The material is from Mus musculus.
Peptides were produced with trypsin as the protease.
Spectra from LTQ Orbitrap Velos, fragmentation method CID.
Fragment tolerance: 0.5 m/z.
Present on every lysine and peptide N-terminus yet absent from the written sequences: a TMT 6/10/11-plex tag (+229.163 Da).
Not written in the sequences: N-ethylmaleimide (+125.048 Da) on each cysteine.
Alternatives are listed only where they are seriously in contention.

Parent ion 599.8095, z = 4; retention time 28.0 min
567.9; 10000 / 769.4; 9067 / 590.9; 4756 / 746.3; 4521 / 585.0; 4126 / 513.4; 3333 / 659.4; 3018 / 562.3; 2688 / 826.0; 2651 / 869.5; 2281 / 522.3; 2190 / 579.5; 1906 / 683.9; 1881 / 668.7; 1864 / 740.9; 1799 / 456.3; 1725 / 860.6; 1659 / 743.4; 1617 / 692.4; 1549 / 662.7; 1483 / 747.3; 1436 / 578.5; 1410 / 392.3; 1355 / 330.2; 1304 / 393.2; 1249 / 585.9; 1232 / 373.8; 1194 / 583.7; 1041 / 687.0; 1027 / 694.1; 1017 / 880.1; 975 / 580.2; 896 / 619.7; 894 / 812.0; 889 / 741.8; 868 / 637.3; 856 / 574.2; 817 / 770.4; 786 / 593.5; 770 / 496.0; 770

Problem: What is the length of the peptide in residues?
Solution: Number of residues: 20.

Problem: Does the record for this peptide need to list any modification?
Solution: No, none.

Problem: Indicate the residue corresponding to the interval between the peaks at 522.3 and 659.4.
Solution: Gap of 137.1 observed, consistent with residue mass 137.1 for histidine (H).

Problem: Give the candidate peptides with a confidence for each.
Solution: SPAAARPQDGWNGLSHEAFR - 99%

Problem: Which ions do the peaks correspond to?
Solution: 330.2: y(5)²⁺; 373.8: y(6)²⁺; 392.3: b(6)²⁺; 496.0: b(8)-H2O²⁺; 522.3: y(4); 562.3: b(9)²⁺; 590.9: b(10)²⁺ or y(15)³⁺; 637.3: y(11)²⁺; 659.4: y(5); 683.9: b(11)²⁺; 740.9: b(12)²⁺; 746.3: y(6); 747.3: y(6)+i; 769.4: b(13)²⁺; 826.0: b(14)²⁺; 860.6: b(15)-H2O²⁺; 869.5: b(15)²⁺

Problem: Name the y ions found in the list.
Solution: y4, y5, y6 and y11.